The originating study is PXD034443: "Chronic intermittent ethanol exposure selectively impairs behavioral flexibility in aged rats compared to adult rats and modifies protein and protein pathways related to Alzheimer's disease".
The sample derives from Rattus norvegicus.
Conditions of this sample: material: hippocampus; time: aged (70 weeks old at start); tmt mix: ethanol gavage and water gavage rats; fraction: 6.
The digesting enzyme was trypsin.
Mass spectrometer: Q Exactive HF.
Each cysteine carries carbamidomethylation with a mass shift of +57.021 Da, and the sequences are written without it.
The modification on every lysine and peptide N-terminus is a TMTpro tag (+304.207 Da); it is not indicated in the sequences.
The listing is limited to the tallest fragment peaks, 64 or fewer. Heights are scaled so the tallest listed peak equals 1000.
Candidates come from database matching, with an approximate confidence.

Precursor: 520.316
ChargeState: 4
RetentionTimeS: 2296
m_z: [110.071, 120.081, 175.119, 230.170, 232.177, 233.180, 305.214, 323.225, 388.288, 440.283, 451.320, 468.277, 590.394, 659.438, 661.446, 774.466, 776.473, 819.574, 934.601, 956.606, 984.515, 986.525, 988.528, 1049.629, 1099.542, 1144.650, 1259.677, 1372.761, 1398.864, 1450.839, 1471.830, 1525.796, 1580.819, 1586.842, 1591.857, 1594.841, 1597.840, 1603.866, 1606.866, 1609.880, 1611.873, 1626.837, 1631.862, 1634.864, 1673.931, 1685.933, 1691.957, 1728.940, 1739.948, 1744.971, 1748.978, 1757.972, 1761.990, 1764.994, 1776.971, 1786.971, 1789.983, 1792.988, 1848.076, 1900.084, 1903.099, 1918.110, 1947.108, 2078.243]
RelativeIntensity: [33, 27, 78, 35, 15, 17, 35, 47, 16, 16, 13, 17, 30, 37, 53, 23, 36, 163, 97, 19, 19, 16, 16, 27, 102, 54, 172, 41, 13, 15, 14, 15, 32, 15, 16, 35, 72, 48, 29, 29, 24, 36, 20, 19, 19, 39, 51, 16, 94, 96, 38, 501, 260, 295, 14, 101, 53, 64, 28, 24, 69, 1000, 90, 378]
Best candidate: YKEDDLVKR (90%)
PTMs: only the fixed ones | Calculated monoisotopic mass: 2077.2353 Da | Explained intensity: 23% | Order not shown by the fragments: K2-E3
Matched peaks:
- 175.119: y1
- 819.574: y4
- 934.601: y5
- 1049.629: y6
- 468.277: b1
- 1144.650: b4
- 1259.677: b5
- 1372.761: b6
- 1471.830: b7
- 590.394: y2-NH3
- 440.283: a1
- 2078.243: prec
- 305.214: whole tag